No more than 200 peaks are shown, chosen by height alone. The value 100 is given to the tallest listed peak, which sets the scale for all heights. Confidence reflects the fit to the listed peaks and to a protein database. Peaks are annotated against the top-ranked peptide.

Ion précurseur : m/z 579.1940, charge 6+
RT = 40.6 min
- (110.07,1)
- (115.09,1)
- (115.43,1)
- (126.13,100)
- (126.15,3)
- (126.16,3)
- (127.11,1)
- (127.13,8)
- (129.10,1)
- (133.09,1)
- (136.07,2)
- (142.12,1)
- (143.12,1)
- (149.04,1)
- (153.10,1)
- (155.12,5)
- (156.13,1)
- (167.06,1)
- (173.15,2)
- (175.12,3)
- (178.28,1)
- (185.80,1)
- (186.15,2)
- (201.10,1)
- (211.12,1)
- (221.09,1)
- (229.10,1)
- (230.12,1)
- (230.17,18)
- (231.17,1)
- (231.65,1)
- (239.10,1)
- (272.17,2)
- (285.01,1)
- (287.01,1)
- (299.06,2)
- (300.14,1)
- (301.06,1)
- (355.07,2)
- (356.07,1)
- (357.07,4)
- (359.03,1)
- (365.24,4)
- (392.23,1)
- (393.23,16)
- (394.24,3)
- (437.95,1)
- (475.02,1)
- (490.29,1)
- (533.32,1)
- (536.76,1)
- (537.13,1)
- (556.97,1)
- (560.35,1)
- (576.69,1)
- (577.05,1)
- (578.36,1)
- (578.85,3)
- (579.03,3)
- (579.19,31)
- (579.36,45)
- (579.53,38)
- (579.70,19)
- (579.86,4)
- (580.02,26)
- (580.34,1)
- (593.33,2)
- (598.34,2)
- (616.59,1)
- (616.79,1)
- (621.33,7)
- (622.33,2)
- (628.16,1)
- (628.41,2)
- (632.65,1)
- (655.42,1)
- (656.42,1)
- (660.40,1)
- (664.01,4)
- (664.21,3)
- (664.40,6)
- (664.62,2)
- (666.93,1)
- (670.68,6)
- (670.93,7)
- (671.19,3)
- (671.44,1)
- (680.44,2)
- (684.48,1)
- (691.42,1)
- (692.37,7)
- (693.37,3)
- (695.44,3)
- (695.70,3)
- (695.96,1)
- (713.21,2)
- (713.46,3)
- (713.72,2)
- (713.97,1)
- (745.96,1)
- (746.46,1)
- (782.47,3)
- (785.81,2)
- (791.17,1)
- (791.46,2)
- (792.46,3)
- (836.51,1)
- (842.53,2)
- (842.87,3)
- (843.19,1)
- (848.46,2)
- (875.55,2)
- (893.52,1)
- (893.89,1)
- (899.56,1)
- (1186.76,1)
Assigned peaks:
ion	m/z
y1 +R	175.12
y2 +P	272.17
b1 +[TMT6plex]-Y	393.23
b2 +P	490.29
b3 +M	621.33
b4 +A	692.37
b6 +VG	848.46
a1	365.24
a3	593.33
prec^6	579.19
PMA internal	300.14
HK[TMT6plex]VT internal	695.44
immonium H	110.07
immonium Y	136.07
cleaved tag	230.17
reporter	126.13
reporter	127.13
cleaved tag iso1	231.17
b1 iso1	394.24
prec^6 iso1	579.36
prec^6 iso2	579.53
prec^6 iso3	579.70
b3 iso1	622.33
b4 iso1	693.37
Leading candidate: [TMT6plex]-YPMAVGLNK[TMT6plex]GHK[TMT6plex]VTK[TMT6plex]NVSK[TMT6plex]PR - probable
Modified residues: a TMT 6/10/11-plex tag on the N-terminus, a TMT 6/10/11-plex tag on K9, a TMT 6/10/11-plex tag on K12, a TMT 6/10/11-plex tag on K15 and a TMT 6/10/11-plex tag on K19; Backbone bonds with an ion: 7 of 20; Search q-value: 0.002

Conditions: Species in the dataset: Homo sapiens and Rattus norvegicus. Enzyme used for proteolysis: Arg-C. Acquisition details: instrument Orbitrap Fusion Lumos, fragmentation HCD.